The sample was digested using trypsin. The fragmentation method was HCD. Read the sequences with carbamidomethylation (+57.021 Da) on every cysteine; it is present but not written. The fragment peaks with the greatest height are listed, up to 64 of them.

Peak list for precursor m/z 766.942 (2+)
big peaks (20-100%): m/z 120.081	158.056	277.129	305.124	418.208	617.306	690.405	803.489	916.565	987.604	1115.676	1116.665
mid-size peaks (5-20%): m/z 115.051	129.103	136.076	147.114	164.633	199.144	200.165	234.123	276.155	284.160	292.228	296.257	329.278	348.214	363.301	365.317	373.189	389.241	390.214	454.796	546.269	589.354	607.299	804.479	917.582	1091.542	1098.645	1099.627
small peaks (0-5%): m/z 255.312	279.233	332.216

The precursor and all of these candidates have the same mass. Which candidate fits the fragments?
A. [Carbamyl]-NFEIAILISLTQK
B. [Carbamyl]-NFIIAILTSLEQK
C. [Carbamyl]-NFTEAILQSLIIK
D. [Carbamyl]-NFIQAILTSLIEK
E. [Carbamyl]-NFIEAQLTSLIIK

The answer is D.

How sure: 0.99
Peak labels:
mz,ion
147.11,y1
276.16,y2
389.24,y3
589.35,y5
690.41,y6
803.49,y7
916.57,y8
987.60,y9
1115.68,y10
158.06,b1
305.12,b2
418.21,b3
546.27,b4
617.31,b5
129.10,y1-H2O
1098.65,y10-NH3
277.13,a2
390.21,a3
120.08,imm(F)